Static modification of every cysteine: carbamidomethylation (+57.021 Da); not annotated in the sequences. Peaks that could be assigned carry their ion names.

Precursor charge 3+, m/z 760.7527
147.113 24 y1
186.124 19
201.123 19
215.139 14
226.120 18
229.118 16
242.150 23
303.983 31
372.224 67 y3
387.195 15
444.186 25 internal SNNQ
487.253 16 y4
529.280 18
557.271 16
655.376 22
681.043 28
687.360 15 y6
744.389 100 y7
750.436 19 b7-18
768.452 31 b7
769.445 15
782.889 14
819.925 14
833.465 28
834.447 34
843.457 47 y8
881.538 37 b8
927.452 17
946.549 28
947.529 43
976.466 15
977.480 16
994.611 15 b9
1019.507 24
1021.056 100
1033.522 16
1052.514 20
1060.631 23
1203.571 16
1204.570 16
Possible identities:
#1 IPTLETILISNNQVGSLDPQK	98%
PTMs: none
Chemical formula: C100H170N26O34
Monoisotopic mass: 2279.2373 Da
Precursor mass error: -0.4 ppm
Matched intensity: 37%
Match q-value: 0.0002
Species: Bos taurus
Neutral mass: 2279.236 Da
Residues whose order the peaks leave open: I1-I7, S10-Q13, S16-L17, P19-Q20

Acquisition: Sample species: Bos taurus. The protein sample was treated with trypsin for digestion. Spectra were recorded on Q Exactive using HCD fragmentation.